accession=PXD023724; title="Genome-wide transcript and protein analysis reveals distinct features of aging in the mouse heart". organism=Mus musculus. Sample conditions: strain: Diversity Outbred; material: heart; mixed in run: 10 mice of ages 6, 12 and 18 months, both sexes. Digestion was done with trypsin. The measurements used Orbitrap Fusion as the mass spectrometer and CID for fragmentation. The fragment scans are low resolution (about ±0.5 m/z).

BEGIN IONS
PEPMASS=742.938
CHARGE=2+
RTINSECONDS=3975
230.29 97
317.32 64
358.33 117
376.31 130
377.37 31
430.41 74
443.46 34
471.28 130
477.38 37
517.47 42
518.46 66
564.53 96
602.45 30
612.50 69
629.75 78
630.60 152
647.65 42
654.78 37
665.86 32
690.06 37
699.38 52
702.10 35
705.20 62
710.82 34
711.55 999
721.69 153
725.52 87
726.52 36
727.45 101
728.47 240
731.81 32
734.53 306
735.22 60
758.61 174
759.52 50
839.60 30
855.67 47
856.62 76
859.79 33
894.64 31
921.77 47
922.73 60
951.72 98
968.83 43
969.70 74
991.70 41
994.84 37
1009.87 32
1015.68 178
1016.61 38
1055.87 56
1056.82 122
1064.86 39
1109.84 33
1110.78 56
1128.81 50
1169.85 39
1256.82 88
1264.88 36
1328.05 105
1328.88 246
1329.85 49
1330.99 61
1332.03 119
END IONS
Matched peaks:
317.32	b1
358.33	y1-H2O
376.31	y1
377.37	y1+i
430.41	b2
477.38	y2
517.47	b3
564.53	y3
612.50	b4-H2O
630.60	b4
727.45	y4
758.61	b5
759.52	b5+i
855.67	y5
921.77	b6
951.72	y6-NH3
968.83	y6
991.70	b7-NH3
1055.87	y7
1109.84	b8
Best candidate: [TMT6plex]-SLSLQYSTK[TMT6plex]
Chance of being right: 0.99
Close rivals: nothing close
Molecular formula: C61[13C]8H115N13[15N]2O20
Calculated monoisotopic mass: 1483.8652 Da
Share of listed intensity explained: 26%
Bonds covered: 8 of 8
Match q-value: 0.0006
Species: Mus musculus
Observed mass: 1483.861 Da